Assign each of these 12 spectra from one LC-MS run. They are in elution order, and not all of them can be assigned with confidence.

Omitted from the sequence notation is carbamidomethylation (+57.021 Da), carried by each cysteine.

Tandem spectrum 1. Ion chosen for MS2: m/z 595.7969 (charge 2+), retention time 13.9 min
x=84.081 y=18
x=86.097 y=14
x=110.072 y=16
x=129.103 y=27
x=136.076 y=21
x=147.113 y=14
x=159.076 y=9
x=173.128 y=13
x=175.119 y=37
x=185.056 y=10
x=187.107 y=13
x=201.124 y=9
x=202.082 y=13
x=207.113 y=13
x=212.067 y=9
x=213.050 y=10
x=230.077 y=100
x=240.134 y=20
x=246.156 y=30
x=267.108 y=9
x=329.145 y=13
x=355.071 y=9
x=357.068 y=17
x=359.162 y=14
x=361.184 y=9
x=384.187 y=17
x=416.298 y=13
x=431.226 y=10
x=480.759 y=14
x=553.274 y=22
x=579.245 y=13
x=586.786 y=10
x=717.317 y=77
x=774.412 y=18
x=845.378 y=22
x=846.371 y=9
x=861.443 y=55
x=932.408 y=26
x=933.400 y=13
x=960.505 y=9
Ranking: no confident match

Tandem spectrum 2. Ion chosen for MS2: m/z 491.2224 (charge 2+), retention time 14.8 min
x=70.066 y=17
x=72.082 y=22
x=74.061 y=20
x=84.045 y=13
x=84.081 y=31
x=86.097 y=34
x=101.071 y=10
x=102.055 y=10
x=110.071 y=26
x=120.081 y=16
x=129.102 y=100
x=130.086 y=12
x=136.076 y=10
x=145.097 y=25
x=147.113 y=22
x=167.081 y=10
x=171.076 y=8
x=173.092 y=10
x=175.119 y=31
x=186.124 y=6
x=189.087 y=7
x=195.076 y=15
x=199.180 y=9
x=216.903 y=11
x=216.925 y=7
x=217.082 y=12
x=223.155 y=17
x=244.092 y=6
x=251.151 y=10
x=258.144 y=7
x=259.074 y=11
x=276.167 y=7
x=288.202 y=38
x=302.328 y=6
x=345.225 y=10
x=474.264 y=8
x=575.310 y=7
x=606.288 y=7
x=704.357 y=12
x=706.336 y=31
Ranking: not identified

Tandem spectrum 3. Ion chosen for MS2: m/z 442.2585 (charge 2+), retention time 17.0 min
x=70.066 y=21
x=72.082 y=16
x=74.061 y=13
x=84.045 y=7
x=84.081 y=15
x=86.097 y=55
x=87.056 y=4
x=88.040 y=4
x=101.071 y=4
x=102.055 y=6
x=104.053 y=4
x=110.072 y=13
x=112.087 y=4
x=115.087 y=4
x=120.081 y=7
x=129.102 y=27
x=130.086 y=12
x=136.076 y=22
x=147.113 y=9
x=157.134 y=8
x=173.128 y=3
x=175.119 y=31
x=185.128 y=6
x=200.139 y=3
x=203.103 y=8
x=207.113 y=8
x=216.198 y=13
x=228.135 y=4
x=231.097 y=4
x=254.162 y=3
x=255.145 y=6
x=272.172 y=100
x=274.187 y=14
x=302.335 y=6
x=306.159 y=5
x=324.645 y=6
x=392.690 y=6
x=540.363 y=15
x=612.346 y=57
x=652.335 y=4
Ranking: no peptide assigned

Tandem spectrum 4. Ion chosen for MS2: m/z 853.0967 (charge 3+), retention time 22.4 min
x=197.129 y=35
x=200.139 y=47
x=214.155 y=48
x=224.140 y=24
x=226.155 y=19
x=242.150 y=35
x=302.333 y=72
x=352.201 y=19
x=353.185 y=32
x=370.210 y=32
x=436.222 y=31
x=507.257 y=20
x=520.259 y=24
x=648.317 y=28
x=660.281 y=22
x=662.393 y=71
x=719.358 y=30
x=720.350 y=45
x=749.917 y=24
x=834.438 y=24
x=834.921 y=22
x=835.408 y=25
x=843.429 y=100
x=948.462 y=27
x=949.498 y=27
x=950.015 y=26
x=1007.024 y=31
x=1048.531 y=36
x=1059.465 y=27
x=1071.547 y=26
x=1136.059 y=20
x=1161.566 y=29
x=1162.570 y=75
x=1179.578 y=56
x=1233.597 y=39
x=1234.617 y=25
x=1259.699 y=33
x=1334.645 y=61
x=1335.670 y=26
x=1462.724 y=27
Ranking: unidentified

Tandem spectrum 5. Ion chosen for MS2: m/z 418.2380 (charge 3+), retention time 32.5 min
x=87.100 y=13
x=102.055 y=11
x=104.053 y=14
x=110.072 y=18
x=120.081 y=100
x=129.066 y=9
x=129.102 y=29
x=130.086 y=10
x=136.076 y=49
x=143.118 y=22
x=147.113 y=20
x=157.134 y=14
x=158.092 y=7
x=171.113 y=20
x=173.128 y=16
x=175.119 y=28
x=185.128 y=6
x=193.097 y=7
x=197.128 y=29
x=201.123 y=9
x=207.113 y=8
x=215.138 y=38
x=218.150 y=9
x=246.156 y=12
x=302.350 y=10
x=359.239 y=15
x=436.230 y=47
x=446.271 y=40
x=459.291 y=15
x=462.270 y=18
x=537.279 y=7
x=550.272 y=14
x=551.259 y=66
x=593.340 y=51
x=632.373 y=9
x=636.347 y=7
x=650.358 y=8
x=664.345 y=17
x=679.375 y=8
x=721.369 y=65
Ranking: {"VPLSPPESSIAR": 0.70}
Annotation:
- y4, 446.271
- b2, 197.128
- y1, 175.119
- y3, 359.239
- y2, 246.156
- immonium E, 102.055
- y1-NH3, 158.092

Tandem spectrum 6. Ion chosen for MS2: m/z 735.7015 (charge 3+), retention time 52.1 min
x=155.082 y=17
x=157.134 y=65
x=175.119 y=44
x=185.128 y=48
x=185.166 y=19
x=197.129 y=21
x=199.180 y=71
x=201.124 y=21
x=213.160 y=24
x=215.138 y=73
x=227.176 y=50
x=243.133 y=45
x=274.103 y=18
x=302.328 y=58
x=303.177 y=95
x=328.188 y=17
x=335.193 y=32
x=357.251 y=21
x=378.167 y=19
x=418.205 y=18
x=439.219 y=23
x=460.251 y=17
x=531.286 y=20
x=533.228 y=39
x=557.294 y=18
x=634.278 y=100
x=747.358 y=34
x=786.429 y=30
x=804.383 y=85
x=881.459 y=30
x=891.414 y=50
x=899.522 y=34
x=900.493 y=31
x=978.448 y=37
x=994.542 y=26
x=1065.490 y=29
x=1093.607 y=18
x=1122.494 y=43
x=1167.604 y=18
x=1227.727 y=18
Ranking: no peptide assigned

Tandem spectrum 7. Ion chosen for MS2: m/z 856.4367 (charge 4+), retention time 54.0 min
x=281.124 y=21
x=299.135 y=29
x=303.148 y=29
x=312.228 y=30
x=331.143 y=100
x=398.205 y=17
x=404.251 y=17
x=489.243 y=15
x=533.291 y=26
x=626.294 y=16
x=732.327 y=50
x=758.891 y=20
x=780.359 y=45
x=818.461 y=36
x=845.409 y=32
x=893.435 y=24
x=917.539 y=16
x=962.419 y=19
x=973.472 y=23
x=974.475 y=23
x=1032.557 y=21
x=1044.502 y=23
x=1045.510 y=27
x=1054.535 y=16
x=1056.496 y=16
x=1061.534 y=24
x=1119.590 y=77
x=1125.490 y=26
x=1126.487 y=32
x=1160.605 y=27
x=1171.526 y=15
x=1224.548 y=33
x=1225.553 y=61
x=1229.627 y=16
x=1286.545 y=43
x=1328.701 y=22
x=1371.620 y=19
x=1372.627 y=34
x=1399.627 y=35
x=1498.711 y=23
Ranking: no confident match
Part of the spectrum fits: LVVLDDYICSGMGLR (2+), giving b3 312.228, y8 893.435, y9 1056.496, y10 1171.526, y11 1286.545, y12 1399.627, y13 1498.711

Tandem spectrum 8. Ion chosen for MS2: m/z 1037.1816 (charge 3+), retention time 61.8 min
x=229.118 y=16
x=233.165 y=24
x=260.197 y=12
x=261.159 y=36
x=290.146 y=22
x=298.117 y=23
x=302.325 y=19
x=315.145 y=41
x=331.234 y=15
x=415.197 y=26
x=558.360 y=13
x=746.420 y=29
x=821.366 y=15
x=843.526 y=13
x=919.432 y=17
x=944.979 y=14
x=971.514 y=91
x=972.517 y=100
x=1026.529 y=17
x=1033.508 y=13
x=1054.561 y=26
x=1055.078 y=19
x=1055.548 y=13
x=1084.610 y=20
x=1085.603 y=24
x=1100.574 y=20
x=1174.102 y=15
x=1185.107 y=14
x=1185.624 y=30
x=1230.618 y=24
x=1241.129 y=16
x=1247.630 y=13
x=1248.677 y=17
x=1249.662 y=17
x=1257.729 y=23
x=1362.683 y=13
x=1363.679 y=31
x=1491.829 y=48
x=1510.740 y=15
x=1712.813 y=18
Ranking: unassigned

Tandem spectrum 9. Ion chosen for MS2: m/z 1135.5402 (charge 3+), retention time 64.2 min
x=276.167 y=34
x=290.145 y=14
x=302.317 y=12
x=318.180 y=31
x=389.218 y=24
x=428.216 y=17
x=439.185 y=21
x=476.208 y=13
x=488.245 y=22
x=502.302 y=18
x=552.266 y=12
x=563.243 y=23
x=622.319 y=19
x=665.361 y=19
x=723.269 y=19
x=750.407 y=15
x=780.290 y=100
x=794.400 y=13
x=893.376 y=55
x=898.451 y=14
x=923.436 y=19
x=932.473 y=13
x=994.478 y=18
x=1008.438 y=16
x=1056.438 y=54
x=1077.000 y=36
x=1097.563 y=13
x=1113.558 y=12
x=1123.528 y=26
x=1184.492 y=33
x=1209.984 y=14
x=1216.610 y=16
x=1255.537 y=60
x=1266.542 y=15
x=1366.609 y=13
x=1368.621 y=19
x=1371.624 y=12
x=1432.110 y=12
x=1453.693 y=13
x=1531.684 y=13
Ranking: unidentified

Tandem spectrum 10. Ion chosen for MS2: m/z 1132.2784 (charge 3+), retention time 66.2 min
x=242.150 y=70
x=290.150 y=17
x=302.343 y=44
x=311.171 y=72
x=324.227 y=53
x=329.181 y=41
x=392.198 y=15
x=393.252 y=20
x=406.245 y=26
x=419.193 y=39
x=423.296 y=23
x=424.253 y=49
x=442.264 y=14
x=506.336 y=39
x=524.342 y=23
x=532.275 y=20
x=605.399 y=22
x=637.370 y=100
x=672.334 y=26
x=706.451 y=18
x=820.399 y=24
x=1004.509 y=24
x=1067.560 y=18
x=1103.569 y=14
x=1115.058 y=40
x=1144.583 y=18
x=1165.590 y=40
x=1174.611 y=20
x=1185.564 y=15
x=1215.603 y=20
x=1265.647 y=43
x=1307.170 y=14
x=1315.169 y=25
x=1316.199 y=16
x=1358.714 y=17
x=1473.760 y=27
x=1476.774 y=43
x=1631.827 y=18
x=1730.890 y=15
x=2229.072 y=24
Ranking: unknown

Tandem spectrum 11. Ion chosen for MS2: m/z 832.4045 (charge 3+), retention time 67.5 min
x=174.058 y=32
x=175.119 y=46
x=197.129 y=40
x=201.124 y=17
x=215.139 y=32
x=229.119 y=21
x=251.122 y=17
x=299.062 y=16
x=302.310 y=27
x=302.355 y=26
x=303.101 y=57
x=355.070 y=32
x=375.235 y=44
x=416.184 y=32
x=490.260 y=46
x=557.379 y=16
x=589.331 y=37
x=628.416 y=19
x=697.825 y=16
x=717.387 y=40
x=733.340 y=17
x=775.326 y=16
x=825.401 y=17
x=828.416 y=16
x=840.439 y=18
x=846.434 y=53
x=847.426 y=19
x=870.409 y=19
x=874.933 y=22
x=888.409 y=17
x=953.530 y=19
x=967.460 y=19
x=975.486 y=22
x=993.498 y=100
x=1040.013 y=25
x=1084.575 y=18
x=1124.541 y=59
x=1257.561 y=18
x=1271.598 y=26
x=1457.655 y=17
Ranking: {"[+42.0106]-MEVESLVSLAHSCATEALQSYK": 0.50}
Annotation:
- b2, 303.101
- b1, 174.058
- y13^2, 733.340
- y12^2, 697.825

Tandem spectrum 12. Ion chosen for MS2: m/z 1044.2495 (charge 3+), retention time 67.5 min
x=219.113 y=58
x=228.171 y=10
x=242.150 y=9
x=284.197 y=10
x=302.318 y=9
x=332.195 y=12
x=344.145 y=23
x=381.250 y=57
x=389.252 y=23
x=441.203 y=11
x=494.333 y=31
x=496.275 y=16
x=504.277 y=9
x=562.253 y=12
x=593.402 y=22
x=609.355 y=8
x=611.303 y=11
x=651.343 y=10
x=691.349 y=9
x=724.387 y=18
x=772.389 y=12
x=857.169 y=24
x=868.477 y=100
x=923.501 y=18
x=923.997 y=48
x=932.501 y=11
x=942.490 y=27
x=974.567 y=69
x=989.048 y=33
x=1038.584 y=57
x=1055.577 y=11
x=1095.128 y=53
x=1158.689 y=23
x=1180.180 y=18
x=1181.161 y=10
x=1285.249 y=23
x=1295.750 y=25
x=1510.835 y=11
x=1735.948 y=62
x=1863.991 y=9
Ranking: unidentified

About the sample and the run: Sample: Giardia duodenalis assemblage B. The study tests how stable transfection with a plasmid expressing a foreign gene (E. coli glucuronidase A, GusA, with a puromycin resistance marker) changes the whole proteome of Giardia lamblia WBC6 trophozoites. Untransfected and GusA-transfected trophozoites were compared by label-free shotgun proteomics with three biological replicates each and three repeat injections. Trophozoite pellets lysed in 8 M urea, reduced, alkylated, acetone precipitated, trypsin digested; 500 ng injected in triplicate on EASY-nLC 1000 C18 60 min gradient, Q Exactive HF, top-15 data-dependent acquisition. Experimental condition: strain: WBC6; material: trophozoites; genotype: wild type (untransfected); medium: modified TYI-S-33. Proteins were cut into peptides with trypsin. The mass spectrometer used was Q Exactive HF, with HCD as the fragmentation method.